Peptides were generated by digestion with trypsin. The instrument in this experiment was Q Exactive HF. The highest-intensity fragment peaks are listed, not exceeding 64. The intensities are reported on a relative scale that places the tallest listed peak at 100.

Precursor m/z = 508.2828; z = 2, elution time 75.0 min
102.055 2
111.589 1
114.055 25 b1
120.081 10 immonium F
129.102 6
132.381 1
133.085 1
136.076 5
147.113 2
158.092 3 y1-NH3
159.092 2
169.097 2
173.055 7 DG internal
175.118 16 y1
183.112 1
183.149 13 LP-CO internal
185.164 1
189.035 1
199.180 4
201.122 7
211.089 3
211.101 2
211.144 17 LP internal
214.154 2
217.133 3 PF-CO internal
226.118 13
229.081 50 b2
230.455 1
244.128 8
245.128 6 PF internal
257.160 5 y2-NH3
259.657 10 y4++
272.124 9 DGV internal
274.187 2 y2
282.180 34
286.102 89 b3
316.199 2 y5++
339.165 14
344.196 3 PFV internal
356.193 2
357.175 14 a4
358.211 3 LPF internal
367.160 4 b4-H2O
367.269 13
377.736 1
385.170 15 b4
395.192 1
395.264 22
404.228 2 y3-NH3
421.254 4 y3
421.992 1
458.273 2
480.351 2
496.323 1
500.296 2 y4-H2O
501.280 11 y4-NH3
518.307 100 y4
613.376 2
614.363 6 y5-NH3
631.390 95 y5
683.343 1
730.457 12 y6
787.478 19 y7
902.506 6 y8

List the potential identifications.
[+42.0106]-ADGVLPFVR (prob. 99%)

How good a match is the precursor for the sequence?
Theory gives m/z 508.2822; the error is then +1.2 ppm.

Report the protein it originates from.
Protein flightless-1 homolog (LOC116308690, A0A6P8J5N9, Actinia tenebrosa), residues 2 to 10.

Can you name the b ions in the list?
b1, b2, b3 and b4.